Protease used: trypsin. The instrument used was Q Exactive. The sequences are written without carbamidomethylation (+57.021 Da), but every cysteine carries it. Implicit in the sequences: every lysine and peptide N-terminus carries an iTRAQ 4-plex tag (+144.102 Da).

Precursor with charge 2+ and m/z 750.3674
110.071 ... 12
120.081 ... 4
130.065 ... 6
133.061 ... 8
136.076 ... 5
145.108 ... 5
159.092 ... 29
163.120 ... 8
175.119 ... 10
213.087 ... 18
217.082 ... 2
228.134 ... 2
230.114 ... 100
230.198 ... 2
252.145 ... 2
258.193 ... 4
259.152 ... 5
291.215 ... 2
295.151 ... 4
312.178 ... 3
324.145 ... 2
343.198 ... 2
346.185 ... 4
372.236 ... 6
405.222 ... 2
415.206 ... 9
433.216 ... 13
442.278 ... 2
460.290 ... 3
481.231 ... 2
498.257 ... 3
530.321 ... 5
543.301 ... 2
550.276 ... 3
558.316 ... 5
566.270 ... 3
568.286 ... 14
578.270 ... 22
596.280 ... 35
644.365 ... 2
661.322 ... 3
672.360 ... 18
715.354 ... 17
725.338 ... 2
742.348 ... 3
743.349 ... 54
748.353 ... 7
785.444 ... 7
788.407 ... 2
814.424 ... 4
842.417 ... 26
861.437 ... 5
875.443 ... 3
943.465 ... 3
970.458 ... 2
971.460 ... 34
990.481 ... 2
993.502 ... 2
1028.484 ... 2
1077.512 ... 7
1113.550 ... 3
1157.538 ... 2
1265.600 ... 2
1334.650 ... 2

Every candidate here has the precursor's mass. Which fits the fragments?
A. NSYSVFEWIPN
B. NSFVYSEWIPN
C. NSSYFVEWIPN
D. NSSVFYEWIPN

C (NSSYFVEWIPN). Totals of matched b and y ions: 9 for A, 8 for B, 11 for C and 9 for D.

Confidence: 0.99
Annotated peaks:
imm F: 120.08
y1: 133.06
imm Y: 136.08
intact tag: 145.11
imm W: 159.09
y2-NH3: 213.09
y2: 230.11
b1: 259.15
y3: 343.20
b2: 346.19
a3: 405.22
b3-H2O: 415.21
b3: 433.22
a4: 568.29
b4-H2O: 578.27
b4: 596.28
a5: 715.35
b5-H2O: 725.34
b5: 743.35
a6: 814.42
b6: 842.42
a7: 943.47
b7: 971.46
b8: 1157.54